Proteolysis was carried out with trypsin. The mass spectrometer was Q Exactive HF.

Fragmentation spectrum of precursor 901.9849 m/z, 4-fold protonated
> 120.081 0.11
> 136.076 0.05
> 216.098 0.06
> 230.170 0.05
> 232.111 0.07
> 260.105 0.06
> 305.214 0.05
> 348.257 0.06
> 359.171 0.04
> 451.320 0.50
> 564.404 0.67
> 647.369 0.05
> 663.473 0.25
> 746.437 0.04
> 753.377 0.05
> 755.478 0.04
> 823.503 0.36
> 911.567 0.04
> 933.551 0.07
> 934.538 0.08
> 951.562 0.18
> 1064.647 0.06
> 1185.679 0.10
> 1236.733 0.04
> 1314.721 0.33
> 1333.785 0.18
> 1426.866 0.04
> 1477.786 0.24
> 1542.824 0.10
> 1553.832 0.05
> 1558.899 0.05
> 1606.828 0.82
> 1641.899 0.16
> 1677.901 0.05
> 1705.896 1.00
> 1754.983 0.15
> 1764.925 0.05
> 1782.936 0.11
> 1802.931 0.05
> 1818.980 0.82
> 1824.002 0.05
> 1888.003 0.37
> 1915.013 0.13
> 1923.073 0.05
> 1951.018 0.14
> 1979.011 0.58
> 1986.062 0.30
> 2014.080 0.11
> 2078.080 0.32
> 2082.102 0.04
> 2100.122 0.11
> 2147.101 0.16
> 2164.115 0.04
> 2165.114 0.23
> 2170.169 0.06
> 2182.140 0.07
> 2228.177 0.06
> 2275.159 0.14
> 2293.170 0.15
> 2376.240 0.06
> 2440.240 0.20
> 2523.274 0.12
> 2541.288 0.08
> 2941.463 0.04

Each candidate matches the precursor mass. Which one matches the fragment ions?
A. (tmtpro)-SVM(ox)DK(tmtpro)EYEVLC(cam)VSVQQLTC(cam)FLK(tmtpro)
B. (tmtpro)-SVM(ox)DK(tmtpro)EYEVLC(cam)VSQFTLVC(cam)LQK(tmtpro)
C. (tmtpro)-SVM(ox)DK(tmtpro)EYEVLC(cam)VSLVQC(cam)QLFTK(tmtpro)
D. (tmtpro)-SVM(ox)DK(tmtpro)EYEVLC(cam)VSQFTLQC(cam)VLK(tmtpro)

Final answer: D, (tmtpro)-SVM(ox)DK(tmtpro)EYEVLC(cam)VSQFTLQC(cam)VLK(tmtpro). Counting the matched b and y ions gives 12 for A, 16 for B, 11 for C and 19 for D.

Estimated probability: 99%
Fragment annotation: immonium F 120.081, immonium Y 136.076, int(SQ) 216.098, int(C(cam)V-CO) 232.111, int(C(cam)V) 260.105, tag ion 305.214, y1 451.320, y2 564.404, y3 663.473, b4 753.377, y4 823.503, y5-NH3 934.538, y5 951.562, y6 1064.647, b5 1185.679, b6 1314.721, b7 1477.786, b8-CH4SO 1542.824, b8 1606.828, b9-CH4SO 1641.899, a9 1677.901, b9 1705.896, b10-CH4SO 1754.983, b10 1818.980, b11-CH4SO 1915.013, a11 1951.018, b11 1979.011, b12-CH4SO 2014.080, b12 2078.080, b13-H2O 2147.101, b13 2165.114, b14-H2O 2275.159, b14 2293.170, b15-CH4SO 2376.240, b15 2440.240, b16-H2O 2523.274, b16 2541.288